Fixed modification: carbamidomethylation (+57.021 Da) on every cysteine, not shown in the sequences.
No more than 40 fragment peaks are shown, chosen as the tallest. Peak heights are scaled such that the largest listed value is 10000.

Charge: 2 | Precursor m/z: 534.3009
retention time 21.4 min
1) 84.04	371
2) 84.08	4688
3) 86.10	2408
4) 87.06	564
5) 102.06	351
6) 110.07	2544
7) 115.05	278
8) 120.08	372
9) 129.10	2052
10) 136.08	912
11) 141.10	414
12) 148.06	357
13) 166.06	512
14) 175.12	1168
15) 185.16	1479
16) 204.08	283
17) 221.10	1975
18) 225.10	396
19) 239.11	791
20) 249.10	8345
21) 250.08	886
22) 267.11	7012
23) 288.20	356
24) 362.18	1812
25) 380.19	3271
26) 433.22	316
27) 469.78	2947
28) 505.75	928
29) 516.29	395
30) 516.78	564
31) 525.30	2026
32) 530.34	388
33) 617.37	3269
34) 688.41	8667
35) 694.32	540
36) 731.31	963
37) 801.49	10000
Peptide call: EHLASK(+114.04)IR (confidence 99%)
Modifications: a diglycine remnant of ubiquitin on K6; Formula: C45H78N16O14; Theoretical neutral mass: 1066.5883 Da; Precursor error: -1.0 ppm; Intensity explained: 75%; Cleavages seen: 7 of 7; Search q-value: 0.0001
Peak assignments: 801.49 is y6 | 688.41 is y5 | 249.10 is b2-H2O | 267.11 is b2 | 380.19 is b3 | 617.37 is y4 | 469.78 is y7²⁺ | 110.07 is immonium H | 86.10 is immonium L/I | 525.30 is parent-H2O²⁺ | 362.18 is b3-H2O | 175.12 is y1 | 239.11 is a2 | 530.34 is y3 | 84.04 is immonium E-H2O | 288.20 is y2 | 102.06 is a1 | 433.22 is b4-H2O

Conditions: The sample was taken from Mus musculus. Experimental condition: material: macrophages; treatment: lipopolysaccharide; extract: K-ε-GG ubiquitin remnant peptide enrichment. Peptides were produced with trypsin as the protease. Instrument: Q Exactive, HCD.